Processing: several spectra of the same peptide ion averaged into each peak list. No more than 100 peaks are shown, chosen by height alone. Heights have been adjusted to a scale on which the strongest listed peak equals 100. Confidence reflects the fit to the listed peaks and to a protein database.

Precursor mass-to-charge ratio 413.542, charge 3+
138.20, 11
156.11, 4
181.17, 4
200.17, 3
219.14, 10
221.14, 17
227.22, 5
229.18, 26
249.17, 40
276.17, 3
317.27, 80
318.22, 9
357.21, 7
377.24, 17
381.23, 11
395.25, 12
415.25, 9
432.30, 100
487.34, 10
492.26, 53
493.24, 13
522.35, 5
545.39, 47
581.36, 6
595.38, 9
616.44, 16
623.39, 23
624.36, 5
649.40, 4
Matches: {"EHQDLALDAAR": "99%"}
Elemental formula: C51H83N17O19
Calculated mass: 1237.6051 Da
Fragment ions:
m/z 229.18: y2-NH3
m/z 249.17: b2-H2O
m/z 317.27: y3
m/z 377.24: b3-H2O
m/z 395.25: b3
m/z 432.30: y4
m/z 492.26: b4-H2O
m/z 545.39: y5
m/z 616.44: y6
m/z 623.39: b5
m/z 624.36: b5 13C

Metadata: The sample was taken from Zea mays. Method used for fragmentation: HCD. Fragment m/z values are accurate only to about 0.5.